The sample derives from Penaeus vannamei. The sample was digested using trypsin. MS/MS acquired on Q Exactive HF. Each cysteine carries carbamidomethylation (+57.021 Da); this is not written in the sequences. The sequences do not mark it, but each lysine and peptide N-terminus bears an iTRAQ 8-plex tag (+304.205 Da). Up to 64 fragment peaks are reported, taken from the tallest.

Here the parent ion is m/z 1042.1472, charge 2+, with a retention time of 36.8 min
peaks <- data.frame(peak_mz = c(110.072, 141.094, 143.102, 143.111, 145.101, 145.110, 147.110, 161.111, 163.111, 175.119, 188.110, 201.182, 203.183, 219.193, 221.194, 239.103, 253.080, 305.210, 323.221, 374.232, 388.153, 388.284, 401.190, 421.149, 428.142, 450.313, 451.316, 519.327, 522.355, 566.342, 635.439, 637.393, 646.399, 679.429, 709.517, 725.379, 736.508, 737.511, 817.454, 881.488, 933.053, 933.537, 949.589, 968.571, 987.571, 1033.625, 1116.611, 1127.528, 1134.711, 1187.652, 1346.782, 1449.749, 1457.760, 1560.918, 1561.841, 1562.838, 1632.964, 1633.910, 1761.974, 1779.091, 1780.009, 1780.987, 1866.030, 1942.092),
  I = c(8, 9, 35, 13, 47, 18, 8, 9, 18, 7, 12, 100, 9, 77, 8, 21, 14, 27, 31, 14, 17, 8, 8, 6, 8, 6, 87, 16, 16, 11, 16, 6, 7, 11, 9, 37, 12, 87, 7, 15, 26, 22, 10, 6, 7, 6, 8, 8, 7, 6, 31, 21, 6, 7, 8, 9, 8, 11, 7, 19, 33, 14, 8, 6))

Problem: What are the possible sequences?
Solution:
1. KPDQLTILDK - high, 99%

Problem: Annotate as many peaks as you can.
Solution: 451.32 [y1 +K]; 566.34 [y2 +D]; 679.43 [y3 +L]; 1134.71 [y7]; 1346.78 [y9 +PD]; 737.51 [b1 +K]; 949.59 [b3 +PD]; 646.40 [b6^2 +QLT]; 1632.96 [b9 +ILD]; 637.39 [b6-H2O^2]; 709.52 [a1]; 1033.63 [precursor-NH3^2]; 305.21 [tag ion]

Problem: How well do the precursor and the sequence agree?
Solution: Expected m/z 1042.1481; deviation -0.9 ppm.

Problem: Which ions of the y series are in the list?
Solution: y1, y2, y3, y7 and y9.